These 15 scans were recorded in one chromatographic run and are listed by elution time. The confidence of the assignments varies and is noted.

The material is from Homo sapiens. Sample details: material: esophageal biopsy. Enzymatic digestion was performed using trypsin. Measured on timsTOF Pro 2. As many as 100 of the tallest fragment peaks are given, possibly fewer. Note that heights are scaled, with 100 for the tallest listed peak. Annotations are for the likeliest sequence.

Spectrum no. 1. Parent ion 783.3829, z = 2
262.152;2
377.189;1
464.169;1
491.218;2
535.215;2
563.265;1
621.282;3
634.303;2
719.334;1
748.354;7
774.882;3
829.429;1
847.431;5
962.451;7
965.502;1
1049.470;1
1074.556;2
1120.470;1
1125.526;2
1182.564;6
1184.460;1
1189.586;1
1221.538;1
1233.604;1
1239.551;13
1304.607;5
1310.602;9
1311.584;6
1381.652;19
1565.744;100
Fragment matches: 262.152 y2+; 491.218 y4+; 748.354 y6+; 847.431 y7+; 962.451 y8+; 1125.526 y9+; 563.265 y9++; 1239.551 y11+; 1310.602 y12+; 1381.652 y13+; 719.334 b8+; 1189.586 b12+; 1304.607 b13+; 829.429 y7-H2O+; 1221.538 y11-H2O+; 774.882 parent-NH3++
What it could be:
#1 ALAAGGYDVEKNN(deam)SR (confident)
PTMs: deamidation on N13
Chemical formula: C65H104N20O25
Calculated monoisotopic mass: 1564.7481 Da
Share of listed intensity explained: 38%

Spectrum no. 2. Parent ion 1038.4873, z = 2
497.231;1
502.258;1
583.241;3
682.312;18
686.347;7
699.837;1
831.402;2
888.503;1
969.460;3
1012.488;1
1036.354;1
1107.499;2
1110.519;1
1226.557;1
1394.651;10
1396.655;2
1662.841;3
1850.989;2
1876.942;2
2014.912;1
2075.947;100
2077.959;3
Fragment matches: 502.258 y4+; 686.347 y6+; 969.460 y9+; 1226.557 y11+; 1394.651 y13+; 831.402 y16++; 583.241 b7+; 682.312 b8+; 1107.499 b12+; 2075.947 parent+
What it could be:
#1 GGQGDPAVPAQ(deam)QPADPSTPER (tentative)
#2 GGQGDPAVPAQQ(deam)PADPSTPER (tentative)
The site of the modification is ambiguous.

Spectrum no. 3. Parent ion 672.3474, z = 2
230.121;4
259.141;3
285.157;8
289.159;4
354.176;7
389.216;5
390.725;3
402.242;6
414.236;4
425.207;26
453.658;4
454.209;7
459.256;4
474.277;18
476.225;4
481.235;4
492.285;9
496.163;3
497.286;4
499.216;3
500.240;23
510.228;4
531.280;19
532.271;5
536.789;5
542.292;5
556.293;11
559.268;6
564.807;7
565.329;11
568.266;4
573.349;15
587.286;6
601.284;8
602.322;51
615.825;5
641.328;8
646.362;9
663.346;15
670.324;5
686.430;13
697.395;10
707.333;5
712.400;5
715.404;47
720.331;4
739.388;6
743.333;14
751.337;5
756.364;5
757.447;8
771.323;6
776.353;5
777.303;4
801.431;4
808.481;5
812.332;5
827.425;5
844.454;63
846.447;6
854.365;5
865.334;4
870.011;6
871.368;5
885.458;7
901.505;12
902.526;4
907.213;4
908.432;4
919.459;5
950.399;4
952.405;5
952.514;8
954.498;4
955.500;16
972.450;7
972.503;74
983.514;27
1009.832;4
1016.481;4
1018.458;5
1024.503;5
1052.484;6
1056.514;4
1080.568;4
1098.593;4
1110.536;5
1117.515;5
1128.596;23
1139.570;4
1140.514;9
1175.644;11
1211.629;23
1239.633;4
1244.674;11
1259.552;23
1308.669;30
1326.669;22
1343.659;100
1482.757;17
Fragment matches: 289.159 y2+; 402.242 y3+; 531.280 y4+; 602.322 y5+; 715.404 y6+; 844.454 y7+; 972.503 y8+; 1128.596 y9+; 564.807 y9++; 500.240 b4+; 697.395 y6-H2O+; 827.425 y7-NH3+; 954.498 y8-H2O+; 556.293 y9-NH3++; 1211.629 y10-H2O+; 354.176 b3-H2O+; 663.346 parent-H2O++
What it could be:
#1 NTK(fo)QEIAEINR (fairly confident)
PTMs: formylation on K3
Chemical formula: C55H94N18O21
Calculated monoisotopic mass: 1342.6841 Da
Share of listed intensity explained: 36%

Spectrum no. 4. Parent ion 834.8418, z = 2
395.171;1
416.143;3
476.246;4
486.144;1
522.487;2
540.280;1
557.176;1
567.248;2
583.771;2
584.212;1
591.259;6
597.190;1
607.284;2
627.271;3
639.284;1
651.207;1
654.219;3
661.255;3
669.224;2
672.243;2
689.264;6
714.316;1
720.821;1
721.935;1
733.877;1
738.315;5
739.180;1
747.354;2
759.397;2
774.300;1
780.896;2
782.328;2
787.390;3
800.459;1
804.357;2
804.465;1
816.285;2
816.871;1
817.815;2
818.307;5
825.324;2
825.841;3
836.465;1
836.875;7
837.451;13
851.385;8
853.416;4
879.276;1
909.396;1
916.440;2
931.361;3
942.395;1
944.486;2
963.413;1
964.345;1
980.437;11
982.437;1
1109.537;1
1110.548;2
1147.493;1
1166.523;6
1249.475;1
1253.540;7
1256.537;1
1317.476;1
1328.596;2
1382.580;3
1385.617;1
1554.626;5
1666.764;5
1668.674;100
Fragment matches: 476.246 y5+; 738.315 y7+; 851.385 y8+; 980.437 y9+; 1166.523 y10+; 583.771 y10++; 1253.540 y11+; 627.271 y11++; 1382.580 y12+; 1554.626 y14+; 416.143 b4+; 689.264 b6+; 818.307 b7+; 931.361 b8+; 787.390 y8-CH4SO+; 916.440 y9-CH4SO+; 963.413 y9-NH3+; 486.144 b5-NH3+; 661.255 a6+; 825.841 parent-H2O++; 1668.674 parent+
What it could be:
#1 NN(deam)GESWELM(ox)DSAGNK (fairly confident)
#2 N(deam)NGESWELM(ox)DSAGNK (doubtful)
The site of the modification is ambiguous.
PTMs: deamidation on N2 and oxidation on M9
Chemical formula: C67H101N19O29S
Calculated monoisotopic mass: 1667.6733 Da
Share of listed intensity explained: 65%

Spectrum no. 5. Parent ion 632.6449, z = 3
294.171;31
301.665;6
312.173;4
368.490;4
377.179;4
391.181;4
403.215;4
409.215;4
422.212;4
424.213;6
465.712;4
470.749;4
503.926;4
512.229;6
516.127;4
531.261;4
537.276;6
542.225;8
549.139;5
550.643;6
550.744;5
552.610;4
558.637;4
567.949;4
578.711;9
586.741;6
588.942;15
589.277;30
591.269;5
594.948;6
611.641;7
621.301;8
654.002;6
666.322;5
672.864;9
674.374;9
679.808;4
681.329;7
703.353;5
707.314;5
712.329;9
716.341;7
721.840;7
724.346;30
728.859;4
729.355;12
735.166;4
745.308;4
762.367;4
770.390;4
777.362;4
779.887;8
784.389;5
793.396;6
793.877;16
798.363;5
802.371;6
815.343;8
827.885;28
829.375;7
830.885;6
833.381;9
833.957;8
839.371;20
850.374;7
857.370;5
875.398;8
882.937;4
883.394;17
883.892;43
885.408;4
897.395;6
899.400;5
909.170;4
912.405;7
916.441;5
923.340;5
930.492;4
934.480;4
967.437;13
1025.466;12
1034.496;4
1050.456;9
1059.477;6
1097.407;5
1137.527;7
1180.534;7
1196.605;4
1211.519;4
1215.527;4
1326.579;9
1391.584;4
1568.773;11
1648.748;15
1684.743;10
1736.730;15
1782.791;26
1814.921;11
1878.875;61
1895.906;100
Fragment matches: 409.215 y3+; 724.346 y6+; 839.371 y7+; 967.437 y8+; 1215.527 y10+; 728.859 y12++; 827.885 y14++; 1782.791 y15+; 594.948 y15+++; 875.398 b15++; 707.314 y6-NH3+; 1326.579 y11-NH3+; 883.394 y15-NH3++; 621.301 b11-H2O++; 1895.906 parent+
What it could be:
#1 LQS(-h2o)ELKTM(ox)QDSVEDFK (tentative)
#2 LQSE(-h2o)LKTM(ox)QDSVEDFK (tentative)
The site of the modification is ambiguous.

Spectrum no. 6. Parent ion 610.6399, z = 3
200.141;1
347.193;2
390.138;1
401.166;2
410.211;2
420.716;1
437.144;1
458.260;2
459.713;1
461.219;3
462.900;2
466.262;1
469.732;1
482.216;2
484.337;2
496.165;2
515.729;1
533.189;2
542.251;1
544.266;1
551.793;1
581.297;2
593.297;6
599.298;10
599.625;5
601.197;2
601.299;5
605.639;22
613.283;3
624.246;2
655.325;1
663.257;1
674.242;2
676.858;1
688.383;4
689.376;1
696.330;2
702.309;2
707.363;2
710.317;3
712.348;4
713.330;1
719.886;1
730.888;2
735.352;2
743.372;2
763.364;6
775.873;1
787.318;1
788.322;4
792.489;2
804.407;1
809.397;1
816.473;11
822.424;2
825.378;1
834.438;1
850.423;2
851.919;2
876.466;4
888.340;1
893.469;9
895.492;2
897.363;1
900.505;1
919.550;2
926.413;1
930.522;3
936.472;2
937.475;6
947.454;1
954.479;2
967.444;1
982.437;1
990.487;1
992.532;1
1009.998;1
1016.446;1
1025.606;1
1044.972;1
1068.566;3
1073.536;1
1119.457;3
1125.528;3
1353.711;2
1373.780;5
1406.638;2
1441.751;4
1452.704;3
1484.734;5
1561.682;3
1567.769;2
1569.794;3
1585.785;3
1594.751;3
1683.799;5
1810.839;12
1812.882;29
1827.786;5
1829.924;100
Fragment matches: 347.193 y3+; 613.283 y5+; 712.348 y6+; 420.716 y7++; 954.479 y8+; 763.364 b7+; 990.487 b9+; 1683.799 b15+; 200.141 y2-H2O+; 822.424 y7-H2O+; 936.472 y8-H2O+; 937.475 y8-NH3+; 735.352 y13-H2O++; 1569.794 y14-NH3+; 1594.751 b14-H2O+; 1829.924 parent+
What it could be:
#1 KDVDAAYLNKVELEAK with an aluminium ion in place of three protons (+23.958 Da) (unlocalised) (tentative)

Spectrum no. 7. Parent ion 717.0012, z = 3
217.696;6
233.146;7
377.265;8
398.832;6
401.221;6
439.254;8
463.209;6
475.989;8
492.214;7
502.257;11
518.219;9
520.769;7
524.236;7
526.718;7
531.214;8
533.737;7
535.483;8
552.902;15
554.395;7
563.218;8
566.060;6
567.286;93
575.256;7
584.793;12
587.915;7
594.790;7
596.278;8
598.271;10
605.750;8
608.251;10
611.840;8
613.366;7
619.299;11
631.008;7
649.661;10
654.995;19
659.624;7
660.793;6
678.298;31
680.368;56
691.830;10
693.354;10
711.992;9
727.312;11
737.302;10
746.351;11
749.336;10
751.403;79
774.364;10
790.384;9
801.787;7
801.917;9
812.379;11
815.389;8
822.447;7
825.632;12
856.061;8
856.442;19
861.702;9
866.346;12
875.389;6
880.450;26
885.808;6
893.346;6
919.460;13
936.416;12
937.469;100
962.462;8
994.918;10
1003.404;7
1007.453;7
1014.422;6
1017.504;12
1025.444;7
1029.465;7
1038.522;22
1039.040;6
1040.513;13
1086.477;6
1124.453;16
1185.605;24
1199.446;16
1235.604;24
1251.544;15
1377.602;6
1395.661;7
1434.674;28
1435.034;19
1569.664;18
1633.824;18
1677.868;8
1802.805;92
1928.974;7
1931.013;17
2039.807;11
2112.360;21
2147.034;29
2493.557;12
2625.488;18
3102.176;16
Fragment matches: 567.286 y4+; 680.368 y5+; 751.403 y6+; 880.450 y7+; 937.469 y8+; 1038.522 y9+; 1185.605 y10+; 678.298 b5+; 749.336 b6+; 919.460 y8-H2O+; 584.793 y10-NH3++; 691.830 y13-H2O++; 1802.805 y16-H2O+; 1251.544 b12-H2O+
What it could be:
#1 SLQWM(diox)AGGTFTGEALQYTR (tentative)
#2 SLQW(diox)MAGGTFTGEALQYTR (doubtful)
The site of the modification is ambiguous.

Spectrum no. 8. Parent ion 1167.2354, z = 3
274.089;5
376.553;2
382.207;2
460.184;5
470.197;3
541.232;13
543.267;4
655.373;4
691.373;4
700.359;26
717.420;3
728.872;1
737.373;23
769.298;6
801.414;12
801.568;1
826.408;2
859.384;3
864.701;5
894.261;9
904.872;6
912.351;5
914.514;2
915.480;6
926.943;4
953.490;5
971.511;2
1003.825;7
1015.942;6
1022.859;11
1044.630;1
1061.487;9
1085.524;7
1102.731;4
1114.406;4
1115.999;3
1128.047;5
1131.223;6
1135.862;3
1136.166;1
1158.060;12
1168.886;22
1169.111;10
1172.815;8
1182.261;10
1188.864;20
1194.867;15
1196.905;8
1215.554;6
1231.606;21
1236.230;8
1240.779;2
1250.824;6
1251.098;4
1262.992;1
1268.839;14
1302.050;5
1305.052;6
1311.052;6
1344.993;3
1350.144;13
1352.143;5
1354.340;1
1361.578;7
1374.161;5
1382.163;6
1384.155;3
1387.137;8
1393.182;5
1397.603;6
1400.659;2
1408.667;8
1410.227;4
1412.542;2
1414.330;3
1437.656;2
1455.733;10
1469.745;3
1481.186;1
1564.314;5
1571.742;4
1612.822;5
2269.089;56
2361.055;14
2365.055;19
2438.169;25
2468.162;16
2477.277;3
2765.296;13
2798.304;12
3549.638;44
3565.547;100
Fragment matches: 700.359 y6+; 801.414 y7+; 971.511 y9+; 2269.089 y22+; 1382.163 y28++; 1612.822 y33++; 737.373 b8+; 1231.606 b14+; 953.490 y9-H2O+
What it could be:
#1 GAM(ox)PPAPVPAGTPAPPGPATMM(diox)PDGTLGLTPPTTER (doubtful)
#2 GAM(ox)PPAPVPAGTPAPPGPATM(diox)MPDGTLGLTPPTTER (doubtful)
The site of the modification is ambiguous.

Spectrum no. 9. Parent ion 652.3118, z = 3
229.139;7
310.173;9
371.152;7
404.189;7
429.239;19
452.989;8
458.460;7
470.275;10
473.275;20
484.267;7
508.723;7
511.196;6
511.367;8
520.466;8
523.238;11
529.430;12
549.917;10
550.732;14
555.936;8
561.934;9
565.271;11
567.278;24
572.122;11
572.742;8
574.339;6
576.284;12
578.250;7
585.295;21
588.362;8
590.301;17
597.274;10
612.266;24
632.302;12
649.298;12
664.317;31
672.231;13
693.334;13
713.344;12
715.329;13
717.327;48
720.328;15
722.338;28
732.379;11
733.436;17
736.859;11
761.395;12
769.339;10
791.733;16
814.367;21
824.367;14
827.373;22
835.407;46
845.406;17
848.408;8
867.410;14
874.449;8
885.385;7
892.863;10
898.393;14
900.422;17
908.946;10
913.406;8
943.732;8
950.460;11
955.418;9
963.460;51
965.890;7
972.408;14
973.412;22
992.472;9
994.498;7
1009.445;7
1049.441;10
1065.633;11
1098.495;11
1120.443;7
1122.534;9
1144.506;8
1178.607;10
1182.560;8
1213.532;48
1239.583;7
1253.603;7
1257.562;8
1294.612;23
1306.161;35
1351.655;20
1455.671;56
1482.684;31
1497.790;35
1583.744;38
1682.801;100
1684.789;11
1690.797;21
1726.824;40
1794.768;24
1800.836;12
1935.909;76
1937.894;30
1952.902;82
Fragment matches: 473.275 y4+; 612.266 y5+; 371.152 y6++; 508.723 y8++; 1144.506 y9+; 572.742 y9++; 1257.562 y10+; 814.367 y13++; 1726.824 y14+; 576.284 y14+++; 585.295 b5+; 1482.684 b12+; 1239.583 y10-H2O+; 310.173 b3-H2O+; 567.278 b5-H2O+; 1690.797 b14-NH3+
What it could be:
#1 EVVQEILQFQEDPQTK, carrying an aluminium ion in place of three protons (+23.958 Da) at an undetermined site (doubtful)

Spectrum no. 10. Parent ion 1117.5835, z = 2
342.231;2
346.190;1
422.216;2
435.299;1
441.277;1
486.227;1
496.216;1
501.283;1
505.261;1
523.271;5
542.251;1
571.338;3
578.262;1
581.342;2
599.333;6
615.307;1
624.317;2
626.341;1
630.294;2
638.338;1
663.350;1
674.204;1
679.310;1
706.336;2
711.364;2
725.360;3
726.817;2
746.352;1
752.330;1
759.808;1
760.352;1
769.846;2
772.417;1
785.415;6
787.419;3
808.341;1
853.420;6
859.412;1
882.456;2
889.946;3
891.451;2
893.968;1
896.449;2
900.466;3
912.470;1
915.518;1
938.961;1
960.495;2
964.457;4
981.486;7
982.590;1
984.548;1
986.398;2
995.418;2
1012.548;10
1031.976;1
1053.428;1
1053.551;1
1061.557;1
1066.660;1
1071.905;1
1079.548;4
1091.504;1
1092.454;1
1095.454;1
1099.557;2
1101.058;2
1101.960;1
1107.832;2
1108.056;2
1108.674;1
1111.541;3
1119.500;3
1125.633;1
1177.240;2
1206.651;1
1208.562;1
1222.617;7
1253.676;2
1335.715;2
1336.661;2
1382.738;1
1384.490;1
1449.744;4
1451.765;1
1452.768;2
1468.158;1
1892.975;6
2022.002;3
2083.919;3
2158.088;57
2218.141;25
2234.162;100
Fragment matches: 422.216 y4+; 523.271 y5+; 624.317 y6+; 725.360 y7+; 853.420 y8+; 981.486 y9+; 1222.617 y11+; 1335.715 y12+; 1449.744 y13+; 896.449 y15++; 1892.975 y16+; 2022.002 y17+; 599.333 b5+; 785.415 b6+; 1012.548 b8+; 1125.633 b9+; 1253.676 b10+; 505.261 y5-H2O+; 964.457 y9-NH3+; 571.338 a5+; 984.548 a8+; 2234.162 parent+; 486.227 internal-QQQT
What it could be:
#1 VLETK(fo)WNLLQQQTTTTSSK (fairly confident)
PTMs: formylation on K5
Chemical formula: C97H160N26O34
Calculated monoisotopic mass: 2233.1590 Da
Share of listed intensity explained: 49%

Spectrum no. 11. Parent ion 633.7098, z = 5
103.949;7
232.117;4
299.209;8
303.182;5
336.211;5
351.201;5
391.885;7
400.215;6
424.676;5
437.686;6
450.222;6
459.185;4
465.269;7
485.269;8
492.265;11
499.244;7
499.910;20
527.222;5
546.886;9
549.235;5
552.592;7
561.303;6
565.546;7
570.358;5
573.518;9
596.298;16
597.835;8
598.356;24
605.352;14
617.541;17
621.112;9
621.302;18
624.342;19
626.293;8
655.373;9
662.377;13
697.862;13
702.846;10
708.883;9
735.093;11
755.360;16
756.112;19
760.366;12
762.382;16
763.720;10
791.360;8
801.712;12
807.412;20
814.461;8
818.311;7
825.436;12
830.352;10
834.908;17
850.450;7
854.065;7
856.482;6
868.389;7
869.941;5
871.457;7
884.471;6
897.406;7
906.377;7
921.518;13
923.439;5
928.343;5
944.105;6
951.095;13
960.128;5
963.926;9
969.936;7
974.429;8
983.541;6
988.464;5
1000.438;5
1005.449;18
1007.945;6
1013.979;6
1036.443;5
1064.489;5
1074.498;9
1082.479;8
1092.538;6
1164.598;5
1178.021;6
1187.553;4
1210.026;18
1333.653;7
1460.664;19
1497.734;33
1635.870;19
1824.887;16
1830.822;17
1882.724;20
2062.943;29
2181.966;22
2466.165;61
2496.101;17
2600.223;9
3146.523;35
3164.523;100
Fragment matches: 492.265 y4+; 605.352 y5+; 303.182 y5++; 1497.734 y14+; 499.910 y14+++; 2181.966 y20+; 2466.165 y23+; 299.209 b3+; 485.269 b5+; 598.356 b6+; 884.471 b9+; 983.541 b10+; 854.065 b25+++; 499.244 y9-H2O++; 1082.479 y20-H2O++; 1460.664 y28-NH3++; 570.358 a6+; 856.482 a9+; 3164.523 parent+; 400.215 internal-ALTN
What it could be:
#1 KVADALTNAVAHVDDM(ox)PNALSALSDLHAHK and an aluminium ion in place of three protons (+23.958 Da), position not fixed by the fragments (doubtful)

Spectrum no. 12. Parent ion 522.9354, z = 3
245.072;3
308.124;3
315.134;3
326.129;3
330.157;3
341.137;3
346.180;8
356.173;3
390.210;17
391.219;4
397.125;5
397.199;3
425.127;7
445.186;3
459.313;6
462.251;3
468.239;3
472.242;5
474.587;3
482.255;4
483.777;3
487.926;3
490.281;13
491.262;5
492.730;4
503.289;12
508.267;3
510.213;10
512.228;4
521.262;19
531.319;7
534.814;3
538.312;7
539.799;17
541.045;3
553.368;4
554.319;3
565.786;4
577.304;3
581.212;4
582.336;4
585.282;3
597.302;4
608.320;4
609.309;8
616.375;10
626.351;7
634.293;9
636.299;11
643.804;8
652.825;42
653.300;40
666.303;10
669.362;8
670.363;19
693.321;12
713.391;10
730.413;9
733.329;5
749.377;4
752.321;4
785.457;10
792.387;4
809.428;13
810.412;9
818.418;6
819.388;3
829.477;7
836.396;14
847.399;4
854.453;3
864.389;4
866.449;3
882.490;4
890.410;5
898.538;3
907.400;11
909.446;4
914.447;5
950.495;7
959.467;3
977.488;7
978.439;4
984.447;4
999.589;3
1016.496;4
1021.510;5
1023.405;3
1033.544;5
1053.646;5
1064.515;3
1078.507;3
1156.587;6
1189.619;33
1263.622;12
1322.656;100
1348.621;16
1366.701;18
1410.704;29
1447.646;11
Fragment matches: 390.210 y3+; 503.289 y4+; 616.375 y5+; 730.413 y6+; 829.477 y7+; 1410.704 y12+; 425.127 b4+; 1064.515 b10+; 713.391 y6-NH3+; 819.388 b8-H2O+; 397.125 a4+
What it could be:
#1 GVDEVTIVNILTNR and an aluminium ion in place of three protons (+23.958 Da), position not fixed by the fragments (tentative)

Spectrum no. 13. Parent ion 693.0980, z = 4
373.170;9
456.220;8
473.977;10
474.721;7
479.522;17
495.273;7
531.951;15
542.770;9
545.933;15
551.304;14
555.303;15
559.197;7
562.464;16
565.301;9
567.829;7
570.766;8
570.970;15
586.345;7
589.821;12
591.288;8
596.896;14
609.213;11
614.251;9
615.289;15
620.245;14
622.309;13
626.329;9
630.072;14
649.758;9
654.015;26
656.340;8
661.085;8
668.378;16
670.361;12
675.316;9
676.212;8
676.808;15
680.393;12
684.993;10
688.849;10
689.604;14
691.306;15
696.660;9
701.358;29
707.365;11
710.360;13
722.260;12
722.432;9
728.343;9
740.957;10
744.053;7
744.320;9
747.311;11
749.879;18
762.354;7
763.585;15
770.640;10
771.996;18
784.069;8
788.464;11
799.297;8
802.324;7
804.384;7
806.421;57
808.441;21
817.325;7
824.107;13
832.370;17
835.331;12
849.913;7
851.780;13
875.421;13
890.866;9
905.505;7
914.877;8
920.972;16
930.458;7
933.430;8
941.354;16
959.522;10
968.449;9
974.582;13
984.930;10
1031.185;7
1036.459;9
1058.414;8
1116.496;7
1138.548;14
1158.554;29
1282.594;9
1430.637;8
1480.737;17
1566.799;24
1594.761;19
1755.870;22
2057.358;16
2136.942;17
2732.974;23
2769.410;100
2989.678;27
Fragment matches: 559.197 y5+; 722.260 y6+; 835.331 y7+; 474.721 y8++; 1158.554 y10+; 701.358 y19+++; 456.220 b4+; 668.378 b6+; 565.301 b10++; 749.879 b14++; 806.421 b15++; 784.069 b21+++; 817.325 y7-H2O+; 920.972 y17-H2O++; 1480.737 b14-H2O+; 959.522 b18-NH3++; 688.849 parent-NH3++++; 2769.410 parent+
What it could be:
#1 RSPDVLKDFAPGSQLPILLYDSDAK, carrying an aluminium ion in place of three protons (+23.958 Da) at an undetermined site (tentative)

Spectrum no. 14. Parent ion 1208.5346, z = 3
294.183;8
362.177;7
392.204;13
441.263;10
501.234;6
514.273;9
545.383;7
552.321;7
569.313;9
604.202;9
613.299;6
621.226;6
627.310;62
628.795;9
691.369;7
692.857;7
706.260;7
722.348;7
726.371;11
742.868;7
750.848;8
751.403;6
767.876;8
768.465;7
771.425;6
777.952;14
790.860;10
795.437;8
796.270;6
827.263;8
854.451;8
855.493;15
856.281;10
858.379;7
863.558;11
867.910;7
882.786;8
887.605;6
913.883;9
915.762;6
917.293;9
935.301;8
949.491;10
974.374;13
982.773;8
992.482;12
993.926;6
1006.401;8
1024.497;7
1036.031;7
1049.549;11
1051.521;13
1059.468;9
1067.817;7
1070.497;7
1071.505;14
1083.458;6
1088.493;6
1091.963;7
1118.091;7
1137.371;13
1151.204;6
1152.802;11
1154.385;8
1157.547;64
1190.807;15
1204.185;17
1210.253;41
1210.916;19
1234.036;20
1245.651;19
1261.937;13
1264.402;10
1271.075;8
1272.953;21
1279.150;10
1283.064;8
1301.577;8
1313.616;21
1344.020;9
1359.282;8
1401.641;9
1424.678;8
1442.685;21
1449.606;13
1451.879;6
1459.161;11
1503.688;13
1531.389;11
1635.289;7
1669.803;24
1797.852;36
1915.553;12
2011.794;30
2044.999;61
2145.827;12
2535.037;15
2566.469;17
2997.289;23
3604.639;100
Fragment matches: 294.183 y2+; 627.310 y5+; 726.371 y6+; 854.451 y7+; 1070.497 y9+; 1157.547 y10+; 1313.616 y12+; 1442.685 y13+; 1669.803 y16+; 1797.852 y17+; 706.260 b7+; 1137.371 b11+; 2011.794 b19+; 2997.289 b29+; 1424.678 y13-H2O+
What it could be:
#1 TDADSESDNSDNN(deam)TIFVQGLGEGVSTDQVGEFFK (doubtful)
#2 TDADSESDNSDNNTIFVQGLGEGVSTDQVGEFFK as its M+1 isotope (doubtful)
#3 TDADSESDNSDN(deam)NTIFVQGLGEGVSTDQVGEFFK (doubtful)
#4 TDADSESDN(deam)SDNNTIFVQGLGEGVSTDQVGEFFK (doubtful)

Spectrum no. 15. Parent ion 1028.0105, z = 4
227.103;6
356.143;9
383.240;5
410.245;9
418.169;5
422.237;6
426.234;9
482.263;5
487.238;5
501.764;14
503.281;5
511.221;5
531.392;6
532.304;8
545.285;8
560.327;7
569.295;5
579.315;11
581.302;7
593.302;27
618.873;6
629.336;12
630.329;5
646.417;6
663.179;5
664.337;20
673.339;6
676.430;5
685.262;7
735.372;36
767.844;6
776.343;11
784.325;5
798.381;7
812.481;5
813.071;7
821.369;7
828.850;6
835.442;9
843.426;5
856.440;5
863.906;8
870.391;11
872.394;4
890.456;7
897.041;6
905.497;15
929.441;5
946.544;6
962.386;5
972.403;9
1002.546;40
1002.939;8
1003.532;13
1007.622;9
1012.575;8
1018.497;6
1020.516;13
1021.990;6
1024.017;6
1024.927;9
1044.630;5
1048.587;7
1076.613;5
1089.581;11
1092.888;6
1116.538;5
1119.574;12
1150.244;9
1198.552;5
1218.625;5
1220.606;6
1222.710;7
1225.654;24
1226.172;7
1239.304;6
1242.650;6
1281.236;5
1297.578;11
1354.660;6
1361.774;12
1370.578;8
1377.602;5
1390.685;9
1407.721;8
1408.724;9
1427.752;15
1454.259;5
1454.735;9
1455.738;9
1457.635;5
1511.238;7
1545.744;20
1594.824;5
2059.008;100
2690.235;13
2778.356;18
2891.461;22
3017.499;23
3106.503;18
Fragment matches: 593.302 y5+; 664.337 y6+; 735.372 y7+; 905.497 y9+; 1002.546 y10+; 501.764 y10++; 1089.581 y11+; 545.285 y11++; 1218.625 y12+; 1225.654 y24++; 870.391 b7+; 1116.538 b19++; 2778.356 b25+; 2891.461 b26+; 1455.738 y15-H2O+; 1454.259 y29-NH3++; 1545.744 b28-NH3++; 356.143 internal-PEE; 418.169 internal-SQW(ox); 569.295 internal-PAAIES; 579.315 internal-PPAAIE
What it could be:
#1 LPEEWSQW(ox)LGGSSWPGYVRPLPPAAIESPAVAAPAYSR (doubtful)
#2 LPEEWSQWLGGSSW(ox)PGYVRPLPPAAIESPAVAAPAYSR (doubtful)
The site of the modification is ambiguous.